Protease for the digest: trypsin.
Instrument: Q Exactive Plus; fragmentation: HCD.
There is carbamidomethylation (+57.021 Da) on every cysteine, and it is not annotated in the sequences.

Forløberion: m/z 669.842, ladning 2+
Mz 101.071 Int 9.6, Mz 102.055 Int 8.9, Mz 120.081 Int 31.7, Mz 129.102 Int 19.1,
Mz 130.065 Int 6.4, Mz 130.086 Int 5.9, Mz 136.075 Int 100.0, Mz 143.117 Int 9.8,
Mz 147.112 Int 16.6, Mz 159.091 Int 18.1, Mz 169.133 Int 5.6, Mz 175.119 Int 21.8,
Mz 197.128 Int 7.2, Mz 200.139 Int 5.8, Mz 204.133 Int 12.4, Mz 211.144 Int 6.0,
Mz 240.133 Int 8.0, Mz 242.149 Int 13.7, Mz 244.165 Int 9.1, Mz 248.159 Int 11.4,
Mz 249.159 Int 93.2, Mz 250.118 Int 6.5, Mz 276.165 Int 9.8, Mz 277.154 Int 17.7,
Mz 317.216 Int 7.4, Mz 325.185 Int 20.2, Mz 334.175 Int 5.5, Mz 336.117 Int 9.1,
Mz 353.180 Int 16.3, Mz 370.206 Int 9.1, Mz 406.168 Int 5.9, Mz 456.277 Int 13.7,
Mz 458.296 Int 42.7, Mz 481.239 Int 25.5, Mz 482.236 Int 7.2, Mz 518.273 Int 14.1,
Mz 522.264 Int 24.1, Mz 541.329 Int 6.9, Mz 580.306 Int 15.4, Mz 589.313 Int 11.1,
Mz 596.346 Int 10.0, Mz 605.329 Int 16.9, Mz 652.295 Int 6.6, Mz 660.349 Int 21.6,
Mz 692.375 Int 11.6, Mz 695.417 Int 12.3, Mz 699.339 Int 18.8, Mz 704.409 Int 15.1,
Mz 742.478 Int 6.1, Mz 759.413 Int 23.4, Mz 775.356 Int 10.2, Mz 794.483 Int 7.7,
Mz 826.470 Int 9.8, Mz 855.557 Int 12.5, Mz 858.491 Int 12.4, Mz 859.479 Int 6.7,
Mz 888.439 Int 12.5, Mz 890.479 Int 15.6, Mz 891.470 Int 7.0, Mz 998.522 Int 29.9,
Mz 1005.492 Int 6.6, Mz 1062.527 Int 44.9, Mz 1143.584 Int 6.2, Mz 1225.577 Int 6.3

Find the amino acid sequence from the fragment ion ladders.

The 2+ precursor at m/z 669.842 corresponds to a neutral mass of 1337.669 Da.

y ladder from the C-terminus, baseline water + proton = 19.018:
y1 147.112: +128.094 = K
y2 248.159: +101.047 = T
y4 458.296: +210.137 = tentatively L/I + P, order unknown
y5 605.329: +147.033 = M(+15.99)
y7 890.479: +285.150 = tentatively E + R, or V + W, order unknown
y8 1005.492: +115.013 = D
y9 1062.527: +57.035 = G
y10 1225.577: +163.050 = Y
From the end of the y ladder to the whole peptide (MH+): 113.10 = L/I

In the b series, reading runs from the N-terminus and begins at a proton (1.007):
b2 277.154: +276.147 = tentatively L/I + Y, order unknown
b3 334.175: +57.021 = G

Reading, N- to C-terminus: LYGD<gap 285.150>M(ox)<gap 210.137>TK (unresolved stretches are given as masses). I and L are not distinguished.

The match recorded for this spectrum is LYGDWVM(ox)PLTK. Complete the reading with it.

Gap 285.150 -> WV (285.148)
Gap 210.137 -> PL (210.137)
The whole peptide comes to 1337.669 Da, against 1337.669 measured.

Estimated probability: 99%
Fragment assignments:
| m/z | ion |
|---|---|
| 136.075 | imm. Y |
| 249.159 | a2+ |
| 1062.527 | y9+ |
| 458.296 | y4+ |
| 998.522 | y9-CH4SO+ |
| 129.102 | y1-H2O+ |
| 159.091 | imm. W |
| 277.154 | b2+ |
| 605.329 | y5+ |
| 147.112 | y1+ |
| 890.479 | y7+ |
| 248.159 | y2+ |
| 336.117 | int(YGD) |
| 541.329 | y5-CH4SO+ |
| 1005.492 | y8+ |
| 1225.577 | y10+ |
| 211.144 | int(PL) |
| 130.086 | y1-NH3+ |
| 334.175 | b3+ |